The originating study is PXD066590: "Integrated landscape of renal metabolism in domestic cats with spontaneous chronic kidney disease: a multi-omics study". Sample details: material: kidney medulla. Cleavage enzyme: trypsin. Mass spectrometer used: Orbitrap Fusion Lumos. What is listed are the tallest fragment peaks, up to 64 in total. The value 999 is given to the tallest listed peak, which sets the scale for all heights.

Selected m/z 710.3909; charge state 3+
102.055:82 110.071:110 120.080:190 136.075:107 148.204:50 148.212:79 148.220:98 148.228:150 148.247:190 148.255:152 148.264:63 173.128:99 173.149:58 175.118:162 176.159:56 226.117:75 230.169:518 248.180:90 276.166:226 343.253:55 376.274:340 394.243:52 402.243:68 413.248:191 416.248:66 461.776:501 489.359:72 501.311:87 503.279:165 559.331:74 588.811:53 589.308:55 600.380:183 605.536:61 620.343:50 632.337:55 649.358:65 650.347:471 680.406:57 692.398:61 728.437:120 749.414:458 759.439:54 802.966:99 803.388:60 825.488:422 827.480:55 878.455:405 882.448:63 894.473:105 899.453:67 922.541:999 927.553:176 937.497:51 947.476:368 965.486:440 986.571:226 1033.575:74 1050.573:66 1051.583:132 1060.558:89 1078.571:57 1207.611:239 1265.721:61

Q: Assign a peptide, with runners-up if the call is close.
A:
1. [TMT6plex]-WSFVESLEPPQVVQVR (very strong)

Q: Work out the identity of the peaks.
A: 175.118 = y1; 402.243 = y3; 501.311 = y4; 600.380 = y5; 728.437 = y6; 825.488 = y7; 413.248 = y7++; 922.541 = y8; 461.776 = y8++; 1051.583 = y9; 416.248 = b1; 503.279 = b2; 650.347 = b3; 749.414 = b4; 878.455 = b5; 965.486 = b6; 1078.571 = b7; 1207.611 = b8; 1033.575 = y9-H2O; 632.337 = b3-H2O; 947.476 = b6-H2O; 1060.558 = b7-H2O; 937.497 = a6; 1050.573 = a7; 226.117 = internal-PQ; 102.055 = imm E; 120.080 = imm F; 230.169 = whole tag

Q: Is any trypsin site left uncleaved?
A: No missed cleavages.

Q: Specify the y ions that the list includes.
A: y1, y3, y4, y5, y6, y7, y8 and y9.

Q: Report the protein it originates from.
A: Large ribosomal subunit protein mL45 (MRPL45, A0ABI7XXR6), residues 183 to 198.

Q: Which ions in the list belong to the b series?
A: b1, b2, b3, b4, b5, b6, b7 and b8.